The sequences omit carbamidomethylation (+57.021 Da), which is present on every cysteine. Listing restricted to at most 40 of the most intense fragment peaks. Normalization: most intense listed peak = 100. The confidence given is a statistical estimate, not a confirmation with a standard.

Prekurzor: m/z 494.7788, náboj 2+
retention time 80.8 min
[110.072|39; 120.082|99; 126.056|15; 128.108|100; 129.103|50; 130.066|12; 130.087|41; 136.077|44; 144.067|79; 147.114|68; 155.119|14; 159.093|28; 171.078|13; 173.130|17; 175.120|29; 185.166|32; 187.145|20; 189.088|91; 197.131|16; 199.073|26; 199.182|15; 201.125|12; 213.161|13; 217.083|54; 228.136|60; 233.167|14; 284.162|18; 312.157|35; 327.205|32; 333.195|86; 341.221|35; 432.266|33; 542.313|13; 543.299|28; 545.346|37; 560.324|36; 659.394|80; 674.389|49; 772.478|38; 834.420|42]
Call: DTIVQVWK
Est. probability: 99%
Mods: none; Chemical formula: C46H73N11O13; Error: +4.2 ppm; Matched intensity: 56%; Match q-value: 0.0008; Neutral mass: 987.543 Da; Order taken from the database: D1-T2
Annotated peaks:
ion	m/z
y1	147.114
y2	333.195
y3	432.266
y4	560.324
y5	659.394
y6	772.478
b2	217.083
y1-18	129.103
y1-17	130.087
y4-18	542.313
y4-17	543.299
b2-18	199.073
b3-18	312.157
a2	189.088
internal IV-28	185.166
internal IV	213.161
internal VQ	228.136
internal VQV	327.205
internal IVQ	341.221
W immonium	159.093

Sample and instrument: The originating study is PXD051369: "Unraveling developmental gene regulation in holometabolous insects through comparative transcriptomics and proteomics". Organism of origin: Bombyx mori. The sample: material: whole animal; time: egg, freshly laid (white); stage: egg. The proteins had been digested by trypsin. Instrument: Orbitrap Exploris 480; fragmentation: HCD.